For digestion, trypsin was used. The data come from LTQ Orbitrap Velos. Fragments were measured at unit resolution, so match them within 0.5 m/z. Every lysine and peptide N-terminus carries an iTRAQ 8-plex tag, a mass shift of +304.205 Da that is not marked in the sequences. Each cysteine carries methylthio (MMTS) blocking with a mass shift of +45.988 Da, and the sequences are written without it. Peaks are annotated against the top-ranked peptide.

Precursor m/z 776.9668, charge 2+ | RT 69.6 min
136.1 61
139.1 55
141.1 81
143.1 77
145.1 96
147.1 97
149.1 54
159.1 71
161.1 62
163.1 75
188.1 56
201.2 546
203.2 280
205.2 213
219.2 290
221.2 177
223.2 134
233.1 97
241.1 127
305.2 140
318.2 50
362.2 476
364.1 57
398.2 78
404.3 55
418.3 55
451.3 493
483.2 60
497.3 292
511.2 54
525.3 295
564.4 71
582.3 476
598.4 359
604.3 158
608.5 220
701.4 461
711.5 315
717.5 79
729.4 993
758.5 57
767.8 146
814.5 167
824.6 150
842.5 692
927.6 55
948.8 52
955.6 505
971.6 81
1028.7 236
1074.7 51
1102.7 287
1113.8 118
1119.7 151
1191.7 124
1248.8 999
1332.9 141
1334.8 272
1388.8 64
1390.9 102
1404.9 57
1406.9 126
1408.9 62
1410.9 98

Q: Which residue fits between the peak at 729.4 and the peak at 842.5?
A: The gap comes to 113.1. The residue that fits is leucine or isoleucine (L/I), residue mass 113.1.

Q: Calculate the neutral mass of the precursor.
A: 1551.919 Da = 2 × (m/z − 1.00728).

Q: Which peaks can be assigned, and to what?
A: 451.3 = y1 +K; 598.4 = y2 +F; 711.5 = y3 +L; 824.6 = y4 +I; 971.6 = y5 +F; 1028.7 = y6 +G; 1191.7 = y7 +Y; 362.2 = b1 +G; 525.3 = b2 +Y; 582.3 = b3 +G; 729.4 = b4 +F; 842.5 = b5 +I; 955.6 = b6 +L; 1102.7 = b7 +F; 564.4 = b3-H2O; 497.3 = a2; 701.4 = a4; 814.5 = a5; 927.6 = a6; 1074.7 = a7; 767.8 = precursor-H2O++; 136.1 = Imm-Y

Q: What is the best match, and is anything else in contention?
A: GYGFILFK, probability 99%